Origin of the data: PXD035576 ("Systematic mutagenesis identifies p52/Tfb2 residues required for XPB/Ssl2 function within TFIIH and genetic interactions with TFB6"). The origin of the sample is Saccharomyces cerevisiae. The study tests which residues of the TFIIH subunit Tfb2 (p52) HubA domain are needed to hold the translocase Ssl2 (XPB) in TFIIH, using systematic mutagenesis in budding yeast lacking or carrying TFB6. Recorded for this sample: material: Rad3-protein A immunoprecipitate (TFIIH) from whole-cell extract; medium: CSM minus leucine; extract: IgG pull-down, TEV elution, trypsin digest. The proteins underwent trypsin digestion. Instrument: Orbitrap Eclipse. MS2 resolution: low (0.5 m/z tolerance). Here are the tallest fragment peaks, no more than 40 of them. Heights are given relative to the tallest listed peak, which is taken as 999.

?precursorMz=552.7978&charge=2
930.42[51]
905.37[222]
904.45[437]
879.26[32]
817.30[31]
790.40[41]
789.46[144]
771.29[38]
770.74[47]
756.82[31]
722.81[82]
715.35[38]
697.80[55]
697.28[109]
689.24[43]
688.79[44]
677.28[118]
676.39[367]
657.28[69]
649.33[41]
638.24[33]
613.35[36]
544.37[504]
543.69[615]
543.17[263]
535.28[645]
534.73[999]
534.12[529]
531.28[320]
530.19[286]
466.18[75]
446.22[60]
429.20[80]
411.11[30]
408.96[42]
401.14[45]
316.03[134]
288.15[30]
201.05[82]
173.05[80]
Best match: SLDLTTDALR (near certain, 99%)
PTMs: none
Chemical formula: C46H81N13O18
Mass error: -1.1 ppm
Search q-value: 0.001
Species: Saccharomyces cerevisiae
Neutral mass: 1103.581 Da
Peak identities: a2 = 173.05; b2 = 201.05; b3 = 316.03; a4 = 401.14; b4-18 = 411.11; b4 = 429.20; b5 = 530.19; p-18^2 = 543.69; b6-18 = 613.35; y6 = 676.39; y6+i = 677.28; y7 = 789.46; y7+i = 790.40; b8 = 817.30; y8 = 904.45; y8+i = 905.37; b9 = 930.42